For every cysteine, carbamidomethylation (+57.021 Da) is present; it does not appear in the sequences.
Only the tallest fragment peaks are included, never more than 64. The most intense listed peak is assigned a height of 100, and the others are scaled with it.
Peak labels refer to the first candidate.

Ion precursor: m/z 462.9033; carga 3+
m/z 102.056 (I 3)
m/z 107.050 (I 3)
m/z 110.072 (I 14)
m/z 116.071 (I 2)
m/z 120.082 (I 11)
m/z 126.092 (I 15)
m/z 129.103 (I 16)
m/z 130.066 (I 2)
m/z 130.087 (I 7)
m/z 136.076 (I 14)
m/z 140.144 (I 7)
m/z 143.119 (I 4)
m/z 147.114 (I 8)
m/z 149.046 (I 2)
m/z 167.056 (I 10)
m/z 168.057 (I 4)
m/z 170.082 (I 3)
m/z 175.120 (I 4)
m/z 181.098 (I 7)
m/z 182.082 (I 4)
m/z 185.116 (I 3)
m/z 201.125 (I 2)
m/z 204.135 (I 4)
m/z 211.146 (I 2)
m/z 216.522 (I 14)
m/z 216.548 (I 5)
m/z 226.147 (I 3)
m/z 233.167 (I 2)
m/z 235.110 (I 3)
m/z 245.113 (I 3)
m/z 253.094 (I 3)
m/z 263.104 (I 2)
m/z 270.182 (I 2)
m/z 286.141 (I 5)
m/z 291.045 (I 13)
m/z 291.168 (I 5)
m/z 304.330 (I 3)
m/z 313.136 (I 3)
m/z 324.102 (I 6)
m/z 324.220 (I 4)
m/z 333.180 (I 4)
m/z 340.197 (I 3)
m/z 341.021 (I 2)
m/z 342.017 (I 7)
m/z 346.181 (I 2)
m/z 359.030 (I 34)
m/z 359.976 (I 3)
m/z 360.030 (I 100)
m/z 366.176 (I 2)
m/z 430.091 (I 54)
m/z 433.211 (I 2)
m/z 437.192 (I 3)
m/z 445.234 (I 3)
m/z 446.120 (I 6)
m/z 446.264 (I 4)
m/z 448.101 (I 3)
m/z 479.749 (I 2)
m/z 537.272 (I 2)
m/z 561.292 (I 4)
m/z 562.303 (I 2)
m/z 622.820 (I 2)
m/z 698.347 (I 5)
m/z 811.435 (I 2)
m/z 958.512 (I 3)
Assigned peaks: y(1)-H2O 129.103; imm. H 110.072; imm. F 120.082; y(1) 147.114; y(1)-NH3 130.087; y(6) 698.347; y(4) 446.264; y(5) 561.292; y(3) 333.180; imm. E 102.056; y(8) 958.512; y(7) 811.435; y(9)++ 537.272; y(5) M+1 562.303; y(2)-NH3++ 130.066; y(8)++ 479.749
Call: VK(mal)DFIHDIGEK (0.90)
Modified residues: malonylation on K2; Formula: C62H95N15O21; Error: +3.9 ppm; Intensity explained: 19%; Cleavages seen: 8 of 10; Residues whose order the peaks leave open: V1-K2, G9-E10

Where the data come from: Biological source: Zea mays. The proteins were cleaved with trypsin. Measured on Q Exactive Plus (HCD).